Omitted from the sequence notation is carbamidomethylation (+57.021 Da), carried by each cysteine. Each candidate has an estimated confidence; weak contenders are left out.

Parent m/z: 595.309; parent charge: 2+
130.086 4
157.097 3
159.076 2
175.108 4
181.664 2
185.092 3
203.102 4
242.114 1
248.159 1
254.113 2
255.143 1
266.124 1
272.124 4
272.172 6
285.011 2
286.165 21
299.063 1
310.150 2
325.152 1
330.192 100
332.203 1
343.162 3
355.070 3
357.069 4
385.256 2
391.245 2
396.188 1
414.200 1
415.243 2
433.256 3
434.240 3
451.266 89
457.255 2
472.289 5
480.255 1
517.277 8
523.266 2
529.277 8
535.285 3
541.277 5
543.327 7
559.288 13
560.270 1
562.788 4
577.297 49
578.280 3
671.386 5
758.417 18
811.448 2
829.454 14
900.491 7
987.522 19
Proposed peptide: TTSAASQASLPR
Confidence: 90%
Alternatives: none in contention
Molecular formula: C48H84N16O19
Calculated mass: 1188.6099 Da
Matched intensity: 23%
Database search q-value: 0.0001
Source protein: HTH-type transcriptional regulator EthR (ethR, P9WMC1)
Protein positions: 2-13
Taxon: Mycobacterium tuberculosis
Measured neutral mass: 1188.603 Da
Stretches of unproven order: P11-R12
Annotated peaks:
mz,ion
175.11,a2
185.09,b2-H2O
203.10,b2
255.14,y2-NH3
272.12,b3-H2O
272.17,y2
343.16,b4-H2O
385.26,y3
414.20,b5-H2O
472.29,y4
543.33,y5
671.39,y6
758.42,y7
811.45,y8-H2O
829.45,y8
900.49,y9
987.52,y10

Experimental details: The specimen is from Mycobacterium tuberculosis H37Rv. The digesting enzyme was trypsin. The spectra were recorded on Orbitrap Eclipse.